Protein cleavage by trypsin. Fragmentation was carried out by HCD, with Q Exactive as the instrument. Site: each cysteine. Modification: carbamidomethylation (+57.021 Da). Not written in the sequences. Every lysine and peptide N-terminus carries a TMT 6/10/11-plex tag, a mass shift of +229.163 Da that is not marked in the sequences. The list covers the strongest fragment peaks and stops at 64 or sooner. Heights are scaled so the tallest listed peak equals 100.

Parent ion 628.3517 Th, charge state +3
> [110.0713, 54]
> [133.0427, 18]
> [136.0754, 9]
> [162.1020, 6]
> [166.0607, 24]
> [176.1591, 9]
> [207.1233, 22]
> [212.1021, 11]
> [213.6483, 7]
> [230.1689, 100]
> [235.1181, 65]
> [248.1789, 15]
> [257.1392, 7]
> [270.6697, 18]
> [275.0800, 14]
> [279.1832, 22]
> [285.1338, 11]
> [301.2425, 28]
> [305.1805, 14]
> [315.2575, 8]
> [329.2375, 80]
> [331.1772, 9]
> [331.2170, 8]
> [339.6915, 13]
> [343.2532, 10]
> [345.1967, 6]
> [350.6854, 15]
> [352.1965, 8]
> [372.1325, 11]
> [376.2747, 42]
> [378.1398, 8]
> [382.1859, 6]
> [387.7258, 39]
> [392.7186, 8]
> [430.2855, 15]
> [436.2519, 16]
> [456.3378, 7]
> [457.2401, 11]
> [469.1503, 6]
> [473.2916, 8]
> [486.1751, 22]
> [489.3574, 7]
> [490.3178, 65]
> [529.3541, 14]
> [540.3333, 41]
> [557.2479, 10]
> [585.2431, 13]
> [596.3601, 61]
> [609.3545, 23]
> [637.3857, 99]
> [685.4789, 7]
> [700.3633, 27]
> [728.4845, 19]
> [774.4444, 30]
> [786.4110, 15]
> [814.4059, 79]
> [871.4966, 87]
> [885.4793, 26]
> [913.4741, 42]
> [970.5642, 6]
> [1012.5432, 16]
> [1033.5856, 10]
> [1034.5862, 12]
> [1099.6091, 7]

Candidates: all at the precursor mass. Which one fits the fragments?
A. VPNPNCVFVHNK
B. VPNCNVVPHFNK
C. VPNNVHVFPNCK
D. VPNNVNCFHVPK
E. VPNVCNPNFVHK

Answer B: VPNCNVVPHFNK.

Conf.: 0.99
Peak labels: [(110.0713, "Imm-H"), (133.0427, "Imm-C(cam)"), (207.1233, "int. PH-CO"), (212.1021, "int. PN"), (230.1689, "tag ion"), (235.1181, "int. PH"), (257.1392, "int. HF-CO"), (275.0800, "int. NC"), (285.1338, "int. HF"), (301.2425, "a1"), (329.2375, "b1"), (372.1325, "int. PNC"), (376.2747, "y1"), (382.1859, "int. PHF"), (387.7258, "y4++"), (436.2519, "y5++"), (473.2916, "y2-NH3"), (486.1751, "int. PNCN"), (490.3178, "y2"), (540.3333, "b3"), (585.2431, "int. PNCNV"), (637.3857, "y3"), (700.3633, "b4"), (774.4444, "y4"), (786.4110, "a5"), (814.4059, "b5"), (871.4966, "y5"), (885.4793, "a6"), (913.4741, "b6"), (970.5642, "y6"), (1012.5432, "b7")]